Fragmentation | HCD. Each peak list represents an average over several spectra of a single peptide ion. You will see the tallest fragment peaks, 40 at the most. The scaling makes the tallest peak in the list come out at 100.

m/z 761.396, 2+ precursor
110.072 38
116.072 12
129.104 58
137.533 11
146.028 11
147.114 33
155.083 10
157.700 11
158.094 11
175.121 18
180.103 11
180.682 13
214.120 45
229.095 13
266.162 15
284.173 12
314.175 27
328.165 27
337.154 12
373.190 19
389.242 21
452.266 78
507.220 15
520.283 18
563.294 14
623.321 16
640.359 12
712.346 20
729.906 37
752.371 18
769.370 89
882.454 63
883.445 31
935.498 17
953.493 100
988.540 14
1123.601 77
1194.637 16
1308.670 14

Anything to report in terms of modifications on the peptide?
Negative.

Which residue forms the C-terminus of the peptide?
K = lysine.

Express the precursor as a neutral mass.
Applying (m/z − 1.00728) × 2 yields 1520.777 Da.

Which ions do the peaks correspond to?
immonium H: 110.07
y1-H2O: 129.10
y1: 147.11
b2: 214.12
int(NN): 229.10
y2-H2O: 266.16
y2: 284.17
b3: 328.17
int(ALGM): 373.19
y4: 452.27
y5-H2O: 563.29
b7-NH3: 623.32
y6: 712.35
y7: 769.37
y8: 882.45
y8 M+1: 883.45
y9: 953.49
y11: 1123.60
y12: 1194.64
y13: 1308.67

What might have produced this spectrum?
VNNAGLALGMEPAHK
Conf.: 0.99

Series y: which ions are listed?
y1, y2, y4, y6, y7, y8, y9, y11, y12 and y13.

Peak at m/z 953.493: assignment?
Ion y9 is the peak at m/z 953.493: the last 9 residues (ALGMEPAHK), charge 1+.